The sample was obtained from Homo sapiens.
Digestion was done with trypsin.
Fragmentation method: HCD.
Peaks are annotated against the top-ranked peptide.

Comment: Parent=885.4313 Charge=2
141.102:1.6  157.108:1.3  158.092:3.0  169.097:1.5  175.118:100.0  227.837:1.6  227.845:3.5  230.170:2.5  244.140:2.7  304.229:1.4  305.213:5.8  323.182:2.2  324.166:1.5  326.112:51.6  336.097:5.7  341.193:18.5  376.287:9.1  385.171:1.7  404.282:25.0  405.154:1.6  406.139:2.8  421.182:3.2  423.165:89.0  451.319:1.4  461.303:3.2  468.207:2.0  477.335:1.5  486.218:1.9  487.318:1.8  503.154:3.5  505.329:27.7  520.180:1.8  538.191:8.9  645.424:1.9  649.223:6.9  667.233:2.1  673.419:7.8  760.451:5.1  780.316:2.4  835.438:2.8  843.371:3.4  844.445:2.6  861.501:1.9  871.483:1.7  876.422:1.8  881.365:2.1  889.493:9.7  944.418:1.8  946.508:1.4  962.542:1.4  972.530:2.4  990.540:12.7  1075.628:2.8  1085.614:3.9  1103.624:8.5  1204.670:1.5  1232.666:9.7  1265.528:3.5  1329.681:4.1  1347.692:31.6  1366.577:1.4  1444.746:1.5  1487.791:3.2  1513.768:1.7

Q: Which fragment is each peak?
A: [(175.118, "y1 +R"), (326.112, "y2 +C[Trioxidation]"), (423.165, "y3 +P"), (538.191, "y4 +D"), (667.233, "y5 +E"), (780.316, "y6 +L"), (881.365, "y7 +T"), (1265.528, "y11"), (1366.577, "y12 +T"), (404.282, "b1 +[TMTpro]-V"), (505.329, "b2 +T"), (673.419, "b4 +PA"), (760.451, "b5 +S"), (889.493, "b6 +E"), (990.540, "b7 +T"), (1103.624, "b8 +L"), (1232.666, "b9 +E"), (1347.692, "b10 +D"), (1444.746, "b11 +P"), (157.108, "y1-H2O"), (158.092, "y1-NH3"), (405.154, "y3-H2O"), (406.139, "y3-NH3"), (520.180, "y4-H2O"), (649.223, "y5-H2O"), (487.318, "b2-H2O"), (871.483, "b6-H2O"), (972.530, "b7-H2O"), (1085.614, "b8-H2O"), (1329.681, "b10-H2O"), (376.287, "a1"), (477.335, "a2"), (645.424, "a4"), (861.501, "a6"), (962.542, "a7"), (1075.628, "a8"), (1204.670, "a9"), (876.422, "p-H2O²⁺"), (141.102, "internal PA-CO"), (169.097, "internal PA"), (385.171, "internal PASE"), (486.218, "internal PASET"), (305.213, "whole tag")]

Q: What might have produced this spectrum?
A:
  [TMTpro]-VTPASETLEDPC[Trioxidation]R [probable, 90%]